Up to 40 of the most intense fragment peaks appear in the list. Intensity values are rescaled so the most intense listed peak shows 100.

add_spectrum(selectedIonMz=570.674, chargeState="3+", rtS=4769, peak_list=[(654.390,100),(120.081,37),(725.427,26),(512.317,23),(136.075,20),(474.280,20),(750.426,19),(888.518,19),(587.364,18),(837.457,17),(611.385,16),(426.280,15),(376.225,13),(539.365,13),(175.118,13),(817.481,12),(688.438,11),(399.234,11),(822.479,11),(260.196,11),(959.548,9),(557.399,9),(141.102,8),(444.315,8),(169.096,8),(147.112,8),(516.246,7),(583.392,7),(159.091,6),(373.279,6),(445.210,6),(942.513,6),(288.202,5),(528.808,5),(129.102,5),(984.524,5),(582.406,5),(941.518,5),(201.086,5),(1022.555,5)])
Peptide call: RVVALDPAAEMLAILK
P(correct): 90%
Also possible: none
Modified residues: none | Elemental formula: C77H136N20O21S | Calculated mass: 1708.9910 Da | Bond coverage: 12 of 15 | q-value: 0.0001 | Stretches of unproven order: R1-A4
Fragment assignments:
120.081 → b2-NH3++
129.102 → y1-H2O
141.102 → int. PA-CO
147.112 → y1
169.096 → int. PA
201.086 → int. AE
260.196 → y2
373.279 → y3
376.225 → b7++
426.280 → b4
444.315 → y4
445.210 → int. AEML
528.808 → y10++
539.365 → b5
557.399 → y5
654.390 → b6
688.438 → y6
817.481 → y7
822.479 → b8
888.518 → y8
959.548 → y9
1022.555 → b10
Probably mixed in: RIELVNFSYLWLR [z=3] - y1 175.118, y2 288.202, b3 399.234, y3 474.280, b4 512.317, y4 587.364, b5 611.385, b6 725.427, y5 750.426, y6 837.457, y7 984.524

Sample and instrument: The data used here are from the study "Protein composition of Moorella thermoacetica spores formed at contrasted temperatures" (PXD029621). Species of origin: Moorella thermoacetica ATCC 39073. Conditions of this sample: strain: ATCC 39073; material: spores; treatment: sporulation at 55 °C; medium: meat liver agar; extract: total spore protein extract. The digestion used trypsin. Tandem mass spectra were obtained on Exactive Plus by means of HCD fragmentation.